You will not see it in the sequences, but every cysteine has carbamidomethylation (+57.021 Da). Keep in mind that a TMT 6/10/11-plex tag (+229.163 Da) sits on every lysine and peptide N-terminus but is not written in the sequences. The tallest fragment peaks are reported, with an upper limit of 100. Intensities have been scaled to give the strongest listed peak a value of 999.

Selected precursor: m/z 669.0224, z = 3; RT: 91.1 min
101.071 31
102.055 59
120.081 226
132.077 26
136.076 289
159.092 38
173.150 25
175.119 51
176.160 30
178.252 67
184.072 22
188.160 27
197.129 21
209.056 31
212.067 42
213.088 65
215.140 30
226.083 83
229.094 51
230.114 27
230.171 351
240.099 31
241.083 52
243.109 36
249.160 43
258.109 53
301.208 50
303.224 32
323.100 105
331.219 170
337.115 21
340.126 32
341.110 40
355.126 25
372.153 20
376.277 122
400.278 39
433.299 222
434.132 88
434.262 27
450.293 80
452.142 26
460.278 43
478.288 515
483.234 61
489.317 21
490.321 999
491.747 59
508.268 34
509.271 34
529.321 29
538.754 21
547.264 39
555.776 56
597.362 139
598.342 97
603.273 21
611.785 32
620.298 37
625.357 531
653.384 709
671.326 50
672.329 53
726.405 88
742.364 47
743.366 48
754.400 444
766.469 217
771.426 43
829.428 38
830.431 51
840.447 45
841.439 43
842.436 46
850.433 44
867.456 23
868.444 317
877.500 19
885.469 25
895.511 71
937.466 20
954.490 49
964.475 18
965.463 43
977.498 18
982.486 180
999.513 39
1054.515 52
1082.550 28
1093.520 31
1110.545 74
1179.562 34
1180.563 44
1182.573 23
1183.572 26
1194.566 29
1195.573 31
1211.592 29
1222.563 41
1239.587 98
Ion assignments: 376.277 = y1, 433.299 = y2, 490.321 = y3, 653.384 = y4, 766.469 = y5, 895.511 = y6, 331.219 = b1, 478.288 = b2, 625.357 = b3, 754.400 = b4, 868.444 = b5, 982.486 = b6, 1110.545 = b7, 1239.587 = b8, 877.500 = y6-H2O, 460.278 = b2-H2O, 850.433 = b5-H2O, 964.475 = b6-H2O, 965.463 = b6-NH3, 1093.520 = b7-NH3, 1222.563 = b8-NH3, 303.224 = a1, 450.293 = a2, 597.362 = a3, 726.405 = a4, 840.447 = a5, 954.490 = a6, 1082.550 = a7, 1211.592 = a8, 229.094 = internal NN, 230.114 = internal QE-CO, 240.099 = internal QE-H2O, 243.109 = internal NQ, 258.109 = internal QE, 372.153 = internal NQE, 101.071 = immonium Q, 102.055 = immonium E, 120.081 = immonium F, 136.076 = immonium Y, 230.171 = intact tag
Rank 1: TFFENNQELYGGK
P(correct): 0.99
PTMs: only the fixed ones
Elemental formula: C86[13C]8H139N19[15N]2O27
Monoisotopic mass: 2004.0358 Da
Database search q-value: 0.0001
Species: Desulfitobacterium hafniense
Observed mass: 2004.045 Da

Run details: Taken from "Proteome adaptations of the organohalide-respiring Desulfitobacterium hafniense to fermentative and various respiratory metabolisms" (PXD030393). organism=Desulfitobacterium hafniense DCB-2. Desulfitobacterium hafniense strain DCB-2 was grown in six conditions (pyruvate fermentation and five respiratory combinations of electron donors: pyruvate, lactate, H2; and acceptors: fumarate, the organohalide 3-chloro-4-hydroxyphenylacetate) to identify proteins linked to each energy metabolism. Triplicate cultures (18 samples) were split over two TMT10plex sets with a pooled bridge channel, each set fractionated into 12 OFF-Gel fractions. Experimental condition: strain: DCB-2; material: cells; extract: OFF-Gel peptide fraction; fraction: 01. The digest was prepared with trypsin. Acquired on Orbitrap Fusion Lumos with HCD.